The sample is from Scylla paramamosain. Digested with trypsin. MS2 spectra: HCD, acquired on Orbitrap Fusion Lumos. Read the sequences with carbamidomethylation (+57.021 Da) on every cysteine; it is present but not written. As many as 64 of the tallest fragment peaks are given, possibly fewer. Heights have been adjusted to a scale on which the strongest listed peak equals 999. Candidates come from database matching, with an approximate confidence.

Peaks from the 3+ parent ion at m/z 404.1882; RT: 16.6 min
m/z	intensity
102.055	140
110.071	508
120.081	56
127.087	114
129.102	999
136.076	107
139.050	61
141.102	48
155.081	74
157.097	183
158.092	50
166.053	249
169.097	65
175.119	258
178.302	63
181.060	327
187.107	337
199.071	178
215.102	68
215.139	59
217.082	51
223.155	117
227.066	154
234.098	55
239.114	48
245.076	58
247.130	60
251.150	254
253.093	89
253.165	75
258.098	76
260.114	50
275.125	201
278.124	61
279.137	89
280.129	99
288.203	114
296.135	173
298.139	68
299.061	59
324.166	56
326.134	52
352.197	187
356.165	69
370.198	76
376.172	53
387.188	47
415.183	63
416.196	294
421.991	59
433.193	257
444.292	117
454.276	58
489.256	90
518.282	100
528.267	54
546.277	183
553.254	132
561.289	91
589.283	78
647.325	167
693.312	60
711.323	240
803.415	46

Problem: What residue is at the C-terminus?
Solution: It is methionine (M).

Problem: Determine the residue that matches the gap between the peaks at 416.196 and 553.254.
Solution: The step is 137.058; histidine (H) has residue mass 137.059 and matches it.

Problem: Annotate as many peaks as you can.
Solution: 166.053 y1, 279.137 y2, 416.196 y3, 553.254 y4, 711.323 y6, 356.165 y6++, 245.076 b2, 215.139 y2-CH4SO, 352.197 y3-CH4SO, 489.256 y4-CH4SO, 647.325 y6-CH4SO, 693.312 y6-H2O, 324.166 y6-CH4SO++, 803.415 y8-CH4SO, 227.066 b2-H2O, 326.134 b3-H2O, 102.055 a1, 217.082 a2, 278.124 int. GTH-H2O, 296.135 int. GTH, 376.172 int. THH, 433.193 int. GTHH, 110.071 imm(H)

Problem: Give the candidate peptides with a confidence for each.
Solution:
1) EDVGVGTHHLM[Oxidation], very high, 99%